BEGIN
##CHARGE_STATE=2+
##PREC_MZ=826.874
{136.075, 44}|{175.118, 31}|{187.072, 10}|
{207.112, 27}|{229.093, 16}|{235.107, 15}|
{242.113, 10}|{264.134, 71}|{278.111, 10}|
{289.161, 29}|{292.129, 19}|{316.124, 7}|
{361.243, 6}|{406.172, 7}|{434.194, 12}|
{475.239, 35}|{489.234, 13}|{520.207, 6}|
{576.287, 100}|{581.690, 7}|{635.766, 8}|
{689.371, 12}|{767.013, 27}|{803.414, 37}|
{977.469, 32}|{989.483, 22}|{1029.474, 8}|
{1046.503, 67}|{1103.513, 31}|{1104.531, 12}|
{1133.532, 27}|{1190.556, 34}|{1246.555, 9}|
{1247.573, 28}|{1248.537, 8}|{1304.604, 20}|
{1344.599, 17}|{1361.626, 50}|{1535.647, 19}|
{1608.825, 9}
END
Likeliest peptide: (+57.02)-AYNNSGGENITWNR, 0.65; other, 0.35
Neutral mass: 1651.733 Da
Ion assignments:
y1 175.118
y2 289.161
y3 475.239
y4 576.287
y5 689.371
y6 803.414
y8 989.483
y9 1046.503
y10 1133.532
y11 1247.573
y12 1361.626
b2 292.129
b3 406.172
y9-NH3 1029.474
y12-NH3 1344.599
a2 264.134
internal GE 187.072
internal NN 229.093
internal YN 278.111
internal NNS 316.124
Y immonium 136.075

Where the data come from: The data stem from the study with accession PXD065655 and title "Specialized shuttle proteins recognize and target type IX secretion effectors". Taxon: Flavobacterium johnsoniae. Digestion of the proteins employed trypsin. Instrument for these spectra: Q Exactive Plus. Peaks come from MaxQuant's processed lists, in which most multiply charged fragments are given as 1+.